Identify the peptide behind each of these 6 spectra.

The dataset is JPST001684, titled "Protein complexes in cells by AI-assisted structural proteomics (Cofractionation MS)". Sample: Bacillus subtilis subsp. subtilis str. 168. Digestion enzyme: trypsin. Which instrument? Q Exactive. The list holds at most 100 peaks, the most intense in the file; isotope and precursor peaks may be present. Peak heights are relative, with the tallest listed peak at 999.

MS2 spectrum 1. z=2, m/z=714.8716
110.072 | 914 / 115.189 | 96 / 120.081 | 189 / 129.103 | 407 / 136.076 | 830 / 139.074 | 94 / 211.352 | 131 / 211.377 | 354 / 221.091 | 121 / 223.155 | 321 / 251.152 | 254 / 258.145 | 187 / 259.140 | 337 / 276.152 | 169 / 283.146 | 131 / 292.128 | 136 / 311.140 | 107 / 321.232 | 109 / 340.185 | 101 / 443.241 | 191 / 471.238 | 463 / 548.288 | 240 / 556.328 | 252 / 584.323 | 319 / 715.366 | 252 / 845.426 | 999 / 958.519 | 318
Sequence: GYLHLPELTEEK, highly likely, 90%
Monoisotopic mass: 1427.7296 Da
Cleavages seen: 5 of 11
Neutral mass: 1427.729 Da
Marked peaks: y(2) 276.152, y(7) 845.426, y(8) 958.519, y(9)++ 548.288, b(2) 221.091, b(4) 471.238, b(5) 584.323, y(1)-H2O 129.103, y(2)-H2O 258.145, a(4) 443.241, a(5) 556.328, int(LH-CO) 223.155, int(LH) 251.152, int(LPE) 340.185, imm. H 110.072, imm. Y 136.076

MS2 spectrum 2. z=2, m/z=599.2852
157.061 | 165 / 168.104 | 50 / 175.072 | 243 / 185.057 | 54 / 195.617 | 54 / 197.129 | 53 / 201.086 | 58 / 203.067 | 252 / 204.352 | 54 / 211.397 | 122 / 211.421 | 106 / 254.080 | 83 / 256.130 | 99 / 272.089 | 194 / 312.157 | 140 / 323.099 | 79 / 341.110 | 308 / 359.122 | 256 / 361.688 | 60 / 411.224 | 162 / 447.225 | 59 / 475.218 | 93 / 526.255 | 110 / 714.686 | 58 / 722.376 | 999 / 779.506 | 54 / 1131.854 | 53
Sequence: DSSSVPVDYTK, highly likely, 90%
Monoisotopic mass: 1196.5561 Da
Cleavages seen: 4 of 10
Neutral mass: 1196.556 Da
Marked peaks: y(3) 411.224, y(4) 526.255, y(6) 722.376, y(6)++ 361.688, b(2) 203.067, b(2)-H2O 185.057, b(3)-H2O 272.089, b(4)-H2O 359.122, a(2) 175.072, int(VP) 197.129, int(PVD) 312.157, int(PVDY) 475.218

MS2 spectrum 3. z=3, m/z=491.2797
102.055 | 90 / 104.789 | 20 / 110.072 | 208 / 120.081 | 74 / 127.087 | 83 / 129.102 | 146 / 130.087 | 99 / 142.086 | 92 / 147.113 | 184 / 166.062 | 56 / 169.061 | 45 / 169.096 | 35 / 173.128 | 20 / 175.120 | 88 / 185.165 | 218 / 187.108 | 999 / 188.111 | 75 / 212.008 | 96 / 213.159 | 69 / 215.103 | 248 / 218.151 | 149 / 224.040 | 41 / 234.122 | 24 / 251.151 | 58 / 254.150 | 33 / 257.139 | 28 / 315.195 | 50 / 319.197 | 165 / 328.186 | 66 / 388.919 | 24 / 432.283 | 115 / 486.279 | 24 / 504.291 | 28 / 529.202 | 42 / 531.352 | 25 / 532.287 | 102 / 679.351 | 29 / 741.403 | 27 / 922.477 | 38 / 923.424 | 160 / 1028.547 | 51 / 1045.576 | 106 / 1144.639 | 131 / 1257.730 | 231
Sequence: DVLVSTVEALNRR, highly likely, 90%
Monoisotopic mass: 1470.8154 Da
Cleavages seen: 5 of 12
Neutral mass: 1470.817 Da
Marked peaks: y(1) 175.120, y(5)++ 315.195, y(9) 1045.576, y(10) 1144.639, y(11) 1257.730, b(2) 215.103, b(3) 328.186, y(6)-NH3 741.403, y(9)-NH3 1028.547, a(2) 187.108, int(VL-CO) 185.165, int(VL) 213.159, imm. E 102.055, a(2) isotope 188.111

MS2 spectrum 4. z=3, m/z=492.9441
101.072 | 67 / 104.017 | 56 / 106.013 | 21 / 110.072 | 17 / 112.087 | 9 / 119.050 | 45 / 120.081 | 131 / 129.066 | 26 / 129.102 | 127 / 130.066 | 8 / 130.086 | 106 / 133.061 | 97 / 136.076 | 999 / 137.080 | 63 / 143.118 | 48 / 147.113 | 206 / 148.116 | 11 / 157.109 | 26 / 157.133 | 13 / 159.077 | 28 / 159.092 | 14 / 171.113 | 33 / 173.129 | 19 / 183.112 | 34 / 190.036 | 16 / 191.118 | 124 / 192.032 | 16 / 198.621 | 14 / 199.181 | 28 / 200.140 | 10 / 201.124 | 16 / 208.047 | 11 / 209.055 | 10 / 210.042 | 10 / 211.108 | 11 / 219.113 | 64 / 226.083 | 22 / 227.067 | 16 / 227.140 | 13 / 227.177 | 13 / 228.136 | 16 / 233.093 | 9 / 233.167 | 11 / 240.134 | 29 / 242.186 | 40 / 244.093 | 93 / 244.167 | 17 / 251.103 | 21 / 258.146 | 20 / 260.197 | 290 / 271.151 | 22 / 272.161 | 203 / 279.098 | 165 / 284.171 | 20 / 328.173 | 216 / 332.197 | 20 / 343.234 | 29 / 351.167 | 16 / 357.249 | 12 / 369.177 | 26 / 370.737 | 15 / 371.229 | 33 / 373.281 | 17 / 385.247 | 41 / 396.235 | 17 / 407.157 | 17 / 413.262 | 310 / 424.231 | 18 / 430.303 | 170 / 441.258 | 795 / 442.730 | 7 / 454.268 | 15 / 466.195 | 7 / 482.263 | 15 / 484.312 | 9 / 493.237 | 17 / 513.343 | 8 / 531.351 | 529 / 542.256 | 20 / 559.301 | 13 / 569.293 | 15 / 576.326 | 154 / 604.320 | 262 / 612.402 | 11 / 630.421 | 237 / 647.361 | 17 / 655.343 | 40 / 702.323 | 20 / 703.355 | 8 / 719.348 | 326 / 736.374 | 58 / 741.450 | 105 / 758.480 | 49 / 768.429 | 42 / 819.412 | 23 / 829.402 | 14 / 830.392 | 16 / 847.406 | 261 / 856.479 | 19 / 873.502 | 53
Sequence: RNGLYDQVTGILK, almost certain, 99%
Monoisotopic mass: 1475.8096 Da
Cleavages seen: 11 of 12
Neutral mass: 1475.810 Da
Marked peaks: y(1) 147.113, y(2) 260.197, y(3) 373.281, y(4) 430.303, y(5) 531.351, y(6) 630.421, y(7) 758.480, y(8) 873.502, b(2) 271.151, b(3) 328.173, b(4) 441.258, b(5) 604.320, b(6) 719.348, b(7) 847.406, y(1)-H2O 129.102, y(1)-NH3 130.086, y(2)-H2O 242.186, y(5)-H2O 513.343, y(6)-H2O 612.402, y(7)-NH3 741.450, y(7)-H2O++ 370.737, y(7)-NH3++ 371.229, y(8)-NH3 856.479, b(4)-NH3 424.231, b(6)-NH3 702.323, b(7)-H2O 829.402, a(4) 413.262, a(5) 576.326, a(7) 819.412, int(GL-CO) 143.118, int(TG) 159.077, int(GL) 171.113, int(VT-CO) 173.129, int(VT-H2O) 183.112, int(IL-CO) 199.181, int(QV-CO) 200.140, int(VT) 201.124, int(IL) 227.177, int(QV) 228.136, int(VTG-H2O) 240.134, int(DQ) 244.093, int(YD-CO) 251.103, int(VTG) 258.146, int(TGI) 272.161, int(YD) 279.098, int(TGIL) 385.247, int(YDQ) 407.157, imm. Q 101.072, imm. R-NH3 112.087, imm. Y 136.076, imm. Y isotope 137.080, y(1) isotope 148.116

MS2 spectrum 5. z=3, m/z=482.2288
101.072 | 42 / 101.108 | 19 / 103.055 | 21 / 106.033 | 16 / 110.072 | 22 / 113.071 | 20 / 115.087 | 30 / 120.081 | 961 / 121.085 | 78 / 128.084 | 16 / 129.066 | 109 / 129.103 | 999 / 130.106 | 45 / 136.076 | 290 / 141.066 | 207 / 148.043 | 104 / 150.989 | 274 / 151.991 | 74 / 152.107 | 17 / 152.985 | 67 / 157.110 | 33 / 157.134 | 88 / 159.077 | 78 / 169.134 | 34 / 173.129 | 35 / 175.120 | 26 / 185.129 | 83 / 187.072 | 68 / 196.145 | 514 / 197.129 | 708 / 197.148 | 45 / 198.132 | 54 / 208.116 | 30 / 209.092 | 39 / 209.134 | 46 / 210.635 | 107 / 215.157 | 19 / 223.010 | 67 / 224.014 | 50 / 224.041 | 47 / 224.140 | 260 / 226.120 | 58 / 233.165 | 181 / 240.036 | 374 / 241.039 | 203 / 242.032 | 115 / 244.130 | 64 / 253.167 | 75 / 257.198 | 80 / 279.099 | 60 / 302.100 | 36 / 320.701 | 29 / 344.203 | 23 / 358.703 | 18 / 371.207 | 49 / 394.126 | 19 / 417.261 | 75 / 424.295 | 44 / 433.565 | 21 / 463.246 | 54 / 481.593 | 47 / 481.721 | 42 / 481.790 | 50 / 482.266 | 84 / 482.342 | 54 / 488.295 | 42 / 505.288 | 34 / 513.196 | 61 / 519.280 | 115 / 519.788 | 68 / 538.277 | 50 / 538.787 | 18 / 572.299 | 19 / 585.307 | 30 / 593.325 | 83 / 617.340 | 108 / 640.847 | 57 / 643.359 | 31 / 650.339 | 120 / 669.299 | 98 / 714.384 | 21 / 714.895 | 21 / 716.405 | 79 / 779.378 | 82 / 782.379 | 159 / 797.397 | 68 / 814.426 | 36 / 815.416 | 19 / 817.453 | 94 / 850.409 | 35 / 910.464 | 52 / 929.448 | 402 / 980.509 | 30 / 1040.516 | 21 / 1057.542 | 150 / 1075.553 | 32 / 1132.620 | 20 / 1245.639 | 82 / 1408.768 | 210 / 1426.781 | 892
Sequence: ADDYYTVEGQRK, highly likely, 90%
Monoisotopic mass: 1443.6630 Da
Cleavages seen: 7 of 11
Neutral mass: 1443.665 Da
Marked peaks: y(4) 488.295, y(5) 617.340, y(6) 716.405, y(6)++ 358.703, y(7) 817.453, y(8) 980.509, y(9)++ 572.299, b(2) 187.072, b(3) 302.100, y(1)-H2O 129.103, a(2) 159.077, imm. Q 101.072, imm. K 101.108, imm. Y 136.076, y(1)-H2O isotope 130.106

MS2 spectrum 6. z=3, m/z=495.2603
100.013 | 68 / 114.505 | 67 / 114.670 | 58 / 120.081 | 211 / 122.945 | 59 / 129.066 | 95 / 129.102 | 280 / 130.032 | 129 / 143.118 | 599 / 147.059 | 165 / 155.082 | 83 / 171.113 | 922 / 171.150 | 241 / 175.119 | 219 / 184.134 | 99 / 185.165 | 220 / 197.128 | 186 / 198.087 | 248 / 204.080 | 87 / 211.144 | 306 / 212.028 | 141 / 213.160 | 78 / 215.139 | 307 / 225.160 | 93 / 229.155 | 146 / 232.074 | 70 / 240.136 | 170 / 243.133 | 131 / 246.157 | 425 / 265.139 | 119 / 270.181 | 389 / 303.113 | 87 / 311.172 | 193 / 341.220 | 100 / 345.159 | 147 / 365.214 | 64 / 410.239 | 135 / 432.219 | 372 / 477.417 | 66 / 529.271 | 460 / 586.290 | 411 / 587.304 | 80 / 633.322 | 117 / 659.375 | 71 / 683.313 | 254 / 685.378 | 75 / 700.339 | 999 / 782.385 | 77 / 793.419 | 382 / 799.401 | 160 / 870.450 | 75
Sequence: VAVLGC[+71.0371]AVNGPGEAR, highly likely, 90%
Neutral mass: 1482.759 Da
Marked peaks: y(1) 175.119, y(2) 246.157, y(4) 432.219, y(5) 529.271, y(5)++ 265.139, y(6) 586.290, y(7) 700.339, y(8) 799.401, y(9) 870.450, b(2) 171.113, b(3) 270.181, b(7) 685.378, y(7)-NH3 683.313, y(8)-NH3 782.385, a(2) 143.118, int(GP) 155.082, int(VL-CO) 185.165, int(GC[+71.0371]-CO) 204.080, int(VL) 213.160, int(GC[+71.0371]) 232.074, int(GC[+71.0371]A) 303.113, int(AVLG) 341.220, int(LGC[+71.0371]) 345.159